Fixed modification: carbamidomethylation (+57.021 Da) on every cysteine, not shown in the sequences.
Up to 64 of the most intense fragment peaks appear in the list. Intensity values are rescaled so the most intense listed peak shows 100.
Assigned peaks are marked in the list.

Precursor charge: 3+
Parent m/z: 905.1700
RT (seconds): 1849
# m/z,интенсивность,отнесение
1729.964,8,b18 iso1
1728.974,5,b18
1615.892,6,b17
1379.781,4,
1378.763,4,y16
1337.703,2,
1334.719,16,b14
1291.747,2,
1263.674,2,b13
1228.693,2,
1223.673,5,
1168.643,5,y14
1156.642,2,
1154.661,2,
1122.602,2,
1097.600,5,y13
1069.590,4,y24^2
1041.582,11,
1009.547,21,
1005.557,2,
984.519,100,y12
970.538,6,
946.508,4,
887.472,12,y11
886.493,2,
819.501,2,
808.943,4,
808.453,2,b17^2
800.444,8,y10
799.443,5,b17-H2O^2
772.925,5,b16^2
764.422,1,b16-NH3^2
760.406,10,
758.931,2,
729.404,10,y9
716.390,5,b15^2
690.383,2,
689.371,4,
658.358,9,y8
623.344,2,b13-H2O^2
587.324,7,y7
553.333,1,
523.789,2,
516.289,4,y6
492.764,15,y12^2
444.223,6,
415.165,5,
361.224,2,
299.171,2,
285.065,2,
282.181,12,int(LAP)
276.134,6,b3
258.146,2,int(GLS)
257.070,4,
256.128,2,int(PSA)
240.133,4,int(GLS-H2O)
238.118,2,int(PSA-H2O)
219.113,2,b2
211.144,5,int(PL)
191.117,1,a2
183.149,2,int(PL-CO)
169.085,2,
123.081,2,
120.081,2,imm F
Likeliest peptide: AFGLSVPNVHGALAPLAIPSAAAAAAAAGR isolated at M+1, very likely
PTMs: none
Formula: C122H198N36O34
Calculated monoisotopic mass: 2711.4871 Da
Bonds covered: 15 of 29
Order taken from the database: A1-F2, L4-V6, P7-L13, A25-R30

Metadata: The sample was obtained from Homo sapiens. The sample: run type: fraction series; strain: HEK293; material: cells; fraction: 21. Spectra were acquired by HCD fragmentation.